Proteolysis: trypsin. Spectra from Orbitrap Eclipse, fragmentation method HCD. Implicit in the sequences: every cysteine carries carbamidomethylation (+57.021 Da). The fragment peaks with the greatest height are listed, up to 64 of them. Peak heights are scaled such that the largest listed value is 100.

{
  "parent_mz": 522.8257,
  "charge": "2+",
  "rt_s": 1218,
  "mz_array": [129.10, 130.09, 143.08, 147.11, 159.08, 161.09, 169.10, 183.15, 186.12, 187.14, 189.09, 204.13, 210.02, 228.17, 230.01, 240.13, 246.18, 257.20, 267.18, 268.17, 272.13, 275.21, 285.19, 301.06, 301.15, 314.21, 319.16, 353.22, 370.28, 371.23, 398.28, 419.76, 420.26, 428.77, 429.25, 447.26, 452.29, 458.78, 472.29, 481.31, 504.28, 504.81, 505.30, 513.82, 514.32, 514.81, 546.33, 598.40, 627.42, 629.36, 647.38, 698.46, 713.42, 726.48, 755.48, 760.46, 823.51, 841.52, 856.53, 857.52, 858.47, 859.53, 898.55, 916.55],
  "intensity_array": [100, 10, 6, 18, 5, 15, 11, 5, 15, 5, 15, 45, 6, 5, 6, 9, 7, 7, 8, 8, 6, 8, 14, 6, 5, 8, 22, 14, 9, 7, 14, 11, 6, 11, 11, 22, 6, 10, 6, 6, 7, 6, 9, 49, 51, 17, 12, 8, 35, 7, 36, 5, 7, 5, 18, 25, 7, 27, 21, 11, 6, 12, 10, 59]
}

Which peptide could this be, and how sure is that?
1) KGVITVKDGK (99%)

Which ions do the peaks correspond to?
y1 at 147.11, y2 at 204.13, y3 at 319.16, y4 at 447.26, y5 at 546.33, y6 at 647.38, y7 at 760.46, y8 at 859.53, y9 at 916.55, y9²⁺ at 458.78, b2 at 186.12, b3 at 285.19, b4 at 398.28, b6 at 598.40, b7 at 726.48, b8 at 841.52, b9 at 898.55, y1-H2O at 129.10, y1-NH3 at 130.09, y3-H2O at 301.15, y4-H2O at 429.25, y6-H2O at 629.36, b2-NH3 at 169.10, b3-H2O at 267.18, b3-NH3 at 268.17, b5-H2O at 481.31, b8-H2O at 823.51, a3 at 257.20, a4 at 370.28, prec-H2O²⁺ at 513.82, prec-NH3²⁺ at 514.32, int VK at 228.17, int GVIT at 371.23

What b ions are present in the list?
b2, b3, b4, b6, b7, b8 and b9.

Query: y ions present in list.
y1, y2, y3, y4, y5, y6, y7, y8 and y9.

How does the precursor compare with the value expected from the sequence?
With a calculated m/z of 522.8242, the error comes to +2.8 ppm.

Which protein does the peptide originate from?
60 kDa heat shock protein, mitochondrial (HSPD1, P10809), residues 196 to 205.